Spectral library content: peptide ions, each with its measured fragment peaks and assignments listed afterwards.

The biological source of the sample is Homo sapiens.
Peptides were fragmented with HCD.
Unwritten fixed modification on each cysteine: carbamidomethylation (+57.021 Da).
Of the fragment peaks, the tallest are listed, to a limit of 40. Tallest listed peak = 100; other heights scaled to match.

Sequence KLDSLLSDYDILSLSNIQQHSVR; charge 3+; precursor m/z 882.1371
129.102 42
175.119 17 y1
201.124 14 internal SL
298.140 13 internal LDS-H2O
316.149 13 internal LDS
357.213 15 b3
361.219 30 y3
481.157 11 internal SDYD
498.278 37 y4
534.781 18 y9 2+
557.330 21 b5
575.782 12 b10 2+
591.325 11 y10 2+
594.240 13
626.336 39 y5
634.839 17 y11 2+
670.416 26 b6
691.386 11 y12 2+
707.326 10
754.396 76 y6
757.446 11 b7
764.382 10
867.476 24 y7
872.472 19 b8
876.463 26 parent-NH3 3+
981.523 47 y8
987.999 21 y17 2+
1044.540 17 y18 2+
1051.532 13 y9-NH3
1068.554 100 y9
1150.564 73 b10
1181.636 32 y10
1202.112 14 y21 2+
1258.652 18 y22 2+
1263.645 51 b11
1268.668 69 y11
1376.735 14 b12
1381.764 23 y12
1382.748 16
1445.760 13 b13-H2O
P(correct): 99%

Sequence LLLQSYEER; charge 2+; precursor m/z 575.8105
131.118 7
136.076 3 immonium Y
158.093 2 y1-NH3
175.119 12 y1
199.181 78 a2
208.096 2
223.108 2
225.123 5
227.176 60 b2
242.150 14 internal LQ
287.135 2 y2-NH3
293.113 1 internal YE
295.239 1
304.162 20 y2
329.182 2 internal LQS
340.260 5 b3
355.234 2 internal LLQ
362.135 1 internal SYE-H2O
380.148 1 internal SYE
397.178 8 y6-H2O 2+
398.168 2
406.186 2 y6 2+
415.195 2 y3-H2O
433.205 7 y3
445.209 1
453.720 2 y7-H2O 2+
454.214 4 y7-NH3 2+
462.725 3 y7 2+
596.268 16 y4
665.288 3 y5-H2O
666.279 3 y5-NH3
683.300 90 y5
776.326 2
793.348 13 y6-H2O
794.335 24 y6-NH3
811.358 68 y6
889.405 5
906.431 4 y7-H2O
924.443 100 y7
1037.526 13 y8
P(correct): 99%

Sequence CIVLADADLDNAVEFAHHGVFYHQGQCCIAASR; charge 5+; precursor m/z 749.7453
110.071 45 immonium H
120.081 17 immonium F
133.043 20 a1
185.164 24 internal IV-CO
187.071 21 internal AD
201.123 24 internal DL-CO
213.159 18 internal IV
229.118 17 internal DL
230.077 16 internal DN
246.126 100 a2
274.121 58 b2
302.097 17 internal DAD
310.175 25
373.189 52 b3
404.076 19
404.224 23 y4
425.201 17
486.279 15
518.118 37
538.285 35
557.311 18 b5
603.206 16
631.198 26
644.284 21 y11 2+
672.336 24 b6
738.343 19
756.355 21
792.358 16 y20 3+
825.376 19 y21 3+
849.394 17
858.402 27 b8
869.438 36
877.394 19 y15 2+
925.418 15 y24 3+
945.924 24 y16 2+
1014.455 14 y17 2+
1022.447 44 y9
1124.003 15
1150.512 22 y10
1188.532 25
P(correct): 99%

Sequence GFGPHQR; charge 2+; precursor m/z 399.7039
110.072 6 immonium H
120.081 48 immonium F
127.087 6 internal GP-CO
155.082 4 internal GP
175.119 16 y1
177.102 71 a2
205.097 19 b2
220.622 28
227.082 3
235.119 5 internal PH
258.629 3
262.119 5 b3
266.125 3 internal HQ
267.141 3
269.148 31 y4 2+
274.130 6
280.141 10
286.151 5 y2-NH3
289.146 4 y5-NH3 2+
292.141 4 internal GPH
297.659 52 y5 2+
303.178 26 y2
315.651 15
371.193 15 y6 2+
382.185 16
420.200 2 internal GPHQ
423.210 5 y3-NH3
433.198 2
440.236 33 y3
496.230 3 b5
520.262 3 y4-NH3
537.290 37 y4
577.284 9 y5-NH3
594.311 100 y5
604.280 2
614.297 2
630.293 8
702.279 16
741.378 3 y6
798.398 4 parent
P(correct): 99%

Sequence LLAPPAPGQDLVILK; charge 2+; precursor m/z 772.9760
129.103 8 y1-H2O
130.087 4 y1-NH3
136.076 4
141.103 10 internal AP-CO
147.113 10 y1
169.098 10 internal AP
195.113 6 internal PP
199.181 16 a2
227.176 25 b2
260.198 13 y2
266.151 15 internal APP
298.213 7 b3
309.194 1
310.178 3
324.231 2
337.188 11 internal APPA
373.282 7 y3
383.119 3
440.140 4
563.356 9 b6
575.851 3 y11 2+
576.345 3
585.434 8 y5
624.374 100 y12 2+
625.281 2
659.893 6 y13 2+
663.313 6
723.407 3
776.398 1
836.494 2
875.467 9
982.597 30 y9
988.546 9
989.562 5
1053.645 3
1101.639 4
1150.685 22 y11
1247.737 12 y12
1248.758 6
1249.745 3
P(correct): 99%